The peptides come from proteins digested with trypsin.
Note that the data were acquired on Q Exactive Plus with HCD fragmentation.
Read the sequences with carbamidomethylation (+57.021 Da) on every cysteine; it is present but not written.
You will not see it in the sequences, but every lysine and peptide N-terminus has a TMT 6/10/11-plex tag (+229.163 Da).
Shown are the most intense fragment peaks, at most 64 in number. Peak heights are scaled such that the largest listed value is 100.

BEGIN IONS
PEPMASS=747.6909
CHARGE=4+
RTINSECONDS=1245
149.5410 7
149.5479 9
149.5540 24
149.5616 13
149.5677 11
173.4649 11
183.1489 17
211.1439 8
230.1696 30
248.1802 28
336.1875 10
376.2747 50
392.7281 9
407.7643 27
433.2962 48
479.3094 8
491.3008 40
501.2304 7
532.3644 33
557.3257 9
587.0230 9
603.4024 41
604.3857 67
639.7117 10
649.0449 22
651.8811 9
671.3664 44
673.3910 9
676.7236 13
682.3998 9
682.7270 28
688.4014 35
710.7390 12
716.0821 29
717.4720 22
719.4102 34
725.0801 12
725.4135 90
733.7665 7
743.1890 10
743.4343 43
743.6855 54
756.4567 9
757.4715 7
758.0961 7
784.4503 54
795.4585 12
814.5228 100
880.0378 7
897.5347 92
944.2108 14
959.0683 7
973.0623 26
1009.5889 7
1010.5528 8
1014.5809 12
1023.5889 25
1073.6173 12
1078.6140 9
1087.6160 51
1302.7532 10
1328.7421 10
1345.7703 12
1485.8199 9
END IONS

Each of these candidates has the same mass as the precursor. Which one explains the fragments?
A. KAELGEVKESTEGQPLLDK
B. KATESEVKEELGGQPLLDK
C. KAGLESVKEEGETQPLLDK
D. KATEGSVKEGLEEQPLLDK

Pick C, KAGLESVKEEGETQPLLDK. Match counts for b and y ions: 14 for A, 11 for B, 16 for C and 13 for D.

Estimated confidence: 99%
Peak annotations:
183.1489 internal PL-CO
211.1439 internal PL
230.1696 tag ion
376.2747 y1
407.7643 y5^2+
479.3094 b5^2+
491.3008 y2
587.0230 b10^3+
604.3857 y3
649.0449 b12^3+
682.7270 b13^3+
717.4720 y4
725.4135 b14^3+
743.1890 p-H2O^4+
743.4343 p-NH3^4+
743.6855 p-NH3^4+ isotope
795.4585 b16^3+
814.5228 y5
880.0378 b10^2+
973.0623 b12^2+
1014.5809 b13-H2O^2+
1023.5889 b13^2+
1078.6140 b14-H2O^2+
1087.6160 b14^2+